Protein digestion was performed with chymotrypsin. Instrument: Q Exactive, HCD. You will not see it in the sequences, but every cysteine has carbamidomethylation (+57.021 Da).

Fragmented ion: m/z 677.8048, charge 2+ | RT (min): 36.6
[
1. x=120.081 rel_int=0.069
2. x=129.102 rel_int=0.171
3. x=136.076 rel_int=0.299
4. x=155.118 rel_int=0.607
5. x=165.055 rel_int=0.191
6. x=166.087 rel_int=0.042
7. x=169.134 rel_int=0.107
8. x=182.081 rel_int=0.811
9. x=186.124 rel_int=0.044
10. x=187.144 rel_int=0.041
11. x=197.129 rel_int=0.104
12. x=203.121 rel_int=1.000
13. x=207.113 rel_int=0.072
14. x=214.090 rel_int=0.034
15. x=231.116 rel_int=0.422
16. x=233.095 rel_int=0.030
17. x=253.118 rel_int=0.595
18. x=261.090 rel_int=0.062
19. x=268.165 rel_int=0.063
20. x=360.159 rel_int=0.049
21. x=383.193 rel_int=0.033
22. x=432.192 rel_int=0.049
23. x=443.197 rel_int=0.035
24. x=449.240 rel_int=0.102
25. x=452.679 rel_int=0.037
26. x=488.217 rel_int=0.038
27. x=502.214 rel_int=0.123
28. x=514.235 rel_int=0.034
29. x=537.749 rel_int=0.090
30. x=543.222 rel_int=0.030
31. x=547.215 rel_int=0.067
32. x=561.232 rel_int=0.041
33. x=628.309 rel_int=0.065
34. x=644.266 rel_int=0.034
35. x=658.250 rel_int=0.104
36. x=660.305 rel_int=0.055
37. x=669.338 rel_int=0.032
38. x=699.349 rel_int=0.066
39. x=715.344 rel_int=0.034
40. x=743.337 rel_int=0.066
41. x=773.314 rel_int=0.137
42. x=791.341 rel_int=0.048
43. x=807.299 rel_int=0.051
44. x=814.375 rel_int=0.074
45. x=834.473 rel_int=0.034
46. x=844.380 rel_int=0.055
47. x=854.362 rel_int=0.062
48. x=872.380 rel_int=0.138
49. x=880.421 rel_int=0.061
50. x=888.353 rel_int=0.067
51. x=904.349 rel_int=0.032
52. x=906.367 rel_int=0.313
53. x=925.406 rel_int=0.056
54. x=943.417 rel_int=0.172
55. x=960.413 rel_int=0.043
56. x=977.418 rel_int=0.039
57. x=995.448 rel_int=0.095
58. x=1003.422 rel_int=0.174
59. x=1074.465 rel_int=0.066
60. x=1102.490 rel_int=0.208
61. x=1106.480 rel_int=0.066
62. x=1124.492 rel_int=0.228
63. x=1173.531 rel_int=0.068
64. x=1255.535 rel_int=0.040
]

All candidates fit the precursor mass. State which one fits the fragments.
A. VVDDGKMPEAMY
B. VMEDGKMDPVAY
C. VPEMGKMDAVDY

B
The matched b and y ions number 3 for A, 16 for B and 5 for C.

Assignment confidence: very strong, 99%
What each peak is: immonium Y at 136.08; PV-CO internal at 169.13; y1 at 182.08; GK internal at 186.12; PV internal at 197.13; a2 at 203.12; b2 at 231.12; ME-CO internal at 233.10; y2 at 253.12; ME internal at 261.09; PVA internal at 268.17; b3 at 360.16; DPVA internal at 383.19; DGKM internal at 432.19; MDPV internal at 443.20; y4 at 449.24; b9++ at 502.21; b6 at 660.31; b7 at 791.34; y8 at 880.42; b8-H2O at 888.35; b8 at 906.37; y9 at 995.45; b9 at 1003.42; b10 at 1102.49; y10-H2O at 1106.48; y10 at 1124.49; b11 at 1173.53; y11 at 1255.54